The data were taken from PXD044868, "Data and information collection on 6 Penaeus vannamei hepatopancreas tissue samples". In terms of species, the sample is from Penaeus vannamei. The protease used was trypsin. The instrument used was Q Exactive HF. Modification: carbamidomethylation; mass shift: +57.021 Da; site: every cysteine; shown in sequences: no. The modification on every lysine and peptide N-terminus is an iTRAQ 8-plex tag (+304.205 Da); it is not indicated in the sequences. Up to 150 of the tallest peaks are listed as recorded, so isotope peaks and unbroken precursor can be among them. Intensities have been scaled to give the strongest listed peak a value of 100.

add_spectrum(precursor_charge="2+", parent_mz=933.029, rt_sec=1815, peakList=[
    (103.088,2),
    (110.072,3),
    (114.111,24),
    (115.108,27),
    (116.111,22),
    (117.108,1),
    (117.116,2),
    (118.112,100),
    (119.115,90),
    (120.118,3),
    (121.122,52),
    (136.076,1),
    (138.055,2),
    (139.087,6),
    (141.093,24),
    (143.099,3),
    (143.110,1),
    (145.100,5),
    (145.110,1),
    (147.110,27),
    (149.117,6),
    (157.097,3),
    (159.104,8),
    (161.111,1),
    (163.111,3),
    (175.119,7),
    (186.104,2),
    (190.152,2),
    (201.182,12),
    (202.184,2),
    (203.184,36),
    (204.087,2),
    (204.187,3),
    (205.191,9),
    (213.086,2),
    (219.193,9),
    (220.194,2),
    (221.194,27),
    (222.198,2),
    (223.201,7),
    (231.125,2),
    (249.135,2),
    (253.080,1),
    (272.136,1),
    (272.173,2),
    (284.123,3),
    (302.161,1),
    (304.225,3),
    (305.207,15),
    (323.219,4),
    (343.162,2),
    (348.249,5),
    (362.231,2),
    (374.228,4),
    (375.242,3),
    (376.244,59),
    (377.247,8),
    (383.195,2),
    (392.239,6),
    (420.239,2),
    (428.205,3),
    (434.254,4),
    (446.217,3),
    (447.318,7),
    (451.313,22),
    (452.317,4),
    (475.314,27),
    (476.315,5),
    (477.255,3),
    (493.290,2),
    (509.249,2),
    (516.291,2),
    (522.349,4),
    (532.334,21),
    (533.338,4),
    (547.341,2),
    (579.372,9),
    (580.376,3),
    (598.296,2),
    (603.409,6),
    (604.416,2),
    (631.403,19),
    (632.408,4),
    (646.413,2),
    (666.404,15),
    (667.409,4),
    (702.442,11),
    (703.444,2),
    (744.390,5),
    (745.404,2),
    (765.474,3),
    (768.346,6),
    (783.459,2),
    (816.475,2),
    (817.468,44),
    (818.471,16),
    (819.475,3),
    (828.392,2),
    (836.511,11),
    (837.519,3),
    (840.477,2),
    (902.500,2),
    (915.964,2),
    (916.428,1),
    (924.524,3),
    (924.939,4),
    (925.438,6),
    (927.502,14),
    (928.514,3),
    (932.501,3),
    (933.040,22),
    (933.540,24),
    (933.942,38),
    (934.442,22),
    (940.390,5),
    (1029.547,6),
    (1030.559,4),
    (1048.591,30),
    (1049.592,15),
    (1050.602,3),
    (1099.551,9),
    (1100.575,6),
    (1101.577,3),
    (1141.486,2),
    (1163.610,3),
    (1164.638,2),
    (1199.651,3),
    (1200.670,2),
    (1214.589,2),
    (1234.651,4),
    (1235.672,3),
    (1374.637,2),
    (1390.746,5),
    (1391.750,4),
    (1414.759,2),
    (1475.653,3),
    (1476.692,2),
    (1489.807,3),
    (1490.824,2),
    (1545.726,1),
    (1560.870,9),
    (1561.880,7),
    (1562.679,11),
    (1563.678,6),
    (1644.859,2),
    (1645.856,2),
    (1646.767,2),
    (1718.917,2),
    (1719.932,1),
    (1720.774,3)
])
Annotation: 114.111 [reporter] | 115.108 [reporter] | 116.111 [reporter] | 117.108 [reporter] | 117.116 [reporter] | 118.112 [reporter] | 119.115 [reporter] | 120.118 [reporter] | 121.122 [reporter] | 157.097 [internal VG] | 213.086 [internal DP] | 284.123 [internal ADP] | 348.249 [a1] | 376.244 [b1] | 377.247 [b1 M+1] | 447.318 [a2] | 451.313 [y1] | 452.317 [y1 M+1] | 475.314 [b2] | 476.315 [b2 M+1] | 516.291 [y8-NH3^2+] | 522.349 [y2] | 532.334 [b3] | 533.338 [b3 M+1] | 579.372 [y3] | 580.376 [y3 M+1] | 603.409 [a4] | 604.416 [a4 M+1] | 631.403 [b4] | 632.408 [b4 M+1] | 666.404 [y4] | 667.409 [y4 M+1] | 702.442 [b5] | 703.444 [b5 M+1] | 745.404 [y13^2+] | 765.474 [y5] | 817.468 [b6] | 818.471 [b6 M+1] | 819.475 [b6 M+2] | 836.511 [y6] | 837.519 [y6 M+1] | 924.524 [precursor-NH3^2+] | 1029.547 [b8] | 1030.559 [b8 M+1] | 1048.591 [y8] | 1049.592 [y8 M+1] | 1050.602 [y8 M+2] | 1100.575 [b9] | 1101.577 [b9 M+1] | 1163.610 [y9] | 1199.651 [b10] | 1234.651 [y10] | 1390.746 [y12] | 1391.750 [y12 M+1] | 1414.759 [b13] | 1489.807 [y13]
Hits:
1. AVGVADPDAVSGAK [almost certain]
Modified residues: only the fixed ones
Monoisotopic mass: 1864.0516 Da
Source protein: Fibronectin type-III domain-containing protein (C7M84_009145, A0A3R7PHX2)
Peptide ends: one end was not made by the enzyme
Order not shown by the fragments: P7-D8